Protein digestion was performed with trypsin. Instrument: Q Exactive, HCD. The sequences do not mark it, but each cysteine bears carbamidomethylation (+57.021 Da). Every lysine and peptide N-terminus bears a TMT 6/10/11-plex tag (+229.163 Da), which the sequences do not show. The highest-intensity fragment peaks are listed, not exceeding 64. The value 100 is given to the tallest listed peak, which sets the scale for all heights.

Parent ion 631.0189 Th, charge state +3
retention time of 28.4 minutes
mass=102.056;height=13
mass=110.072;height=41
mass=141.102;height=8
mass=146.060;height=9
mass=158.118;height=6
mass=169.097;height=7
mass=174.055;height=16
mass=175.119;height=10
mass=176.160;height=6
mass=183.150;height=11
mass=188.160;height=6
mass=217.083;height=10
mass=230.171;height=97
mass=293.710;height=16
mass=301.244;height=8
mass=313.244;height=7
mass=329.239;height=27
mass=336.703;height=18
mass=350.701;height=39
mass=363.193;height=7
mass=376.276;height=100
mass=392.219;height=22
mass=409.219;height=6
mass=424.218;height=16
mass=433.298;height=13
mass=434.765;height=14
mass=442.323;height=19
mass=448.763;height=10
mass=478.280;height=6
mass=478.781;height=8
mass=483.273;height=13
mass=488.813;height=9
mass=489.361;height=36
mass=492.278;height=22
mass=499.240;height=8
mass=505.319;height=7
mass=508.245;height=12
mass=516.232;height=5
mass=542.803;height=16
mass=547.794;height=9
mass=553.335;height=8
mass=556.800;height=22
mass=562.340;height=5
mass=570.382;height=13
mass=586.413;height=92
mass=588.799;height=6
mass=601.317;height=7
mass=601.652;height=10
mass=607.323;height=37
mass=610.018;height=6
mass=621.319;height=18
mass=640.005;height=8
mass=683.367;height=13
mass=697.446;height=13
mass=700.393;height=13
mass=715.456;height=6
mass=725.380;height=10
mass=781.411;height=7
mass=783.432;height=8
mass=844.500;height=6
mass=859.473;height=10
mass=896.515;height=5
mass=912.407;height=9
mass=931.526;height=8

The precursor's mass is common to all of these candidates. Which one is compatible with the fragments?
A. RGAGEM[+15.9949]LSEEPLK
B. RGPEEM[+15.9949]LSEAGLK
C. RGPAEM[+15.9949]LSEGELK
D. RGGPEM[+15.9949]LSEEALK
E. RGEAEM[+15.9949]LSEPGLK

A
Totals of matched b and y ions: 11 for A, 2 for B, 2 for C, 2 for D and 2 for E.

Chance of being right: 99%
Fragment ions:
m/z 102.056: E immonium
m/z 230.171: whole tag
m/z 293.710: y3²⁺
m/z 350.701: b5²⁺
m/z 376.276: y1
m/z 424.218: b6²⁺
m/z 489.361: y2
m/z 586.413: y3
m/z 588.799: b9²⁺
m/z 683.367: b5-NH3
m/z 697.446: y4-H2O
m/z 700.393: b5
m/z 715.456: y4
m/z 783.432: b6-CH4SO
m/z 844.500: y5
m/z 896.515: b7-CH4SO
m/z 931.526: y6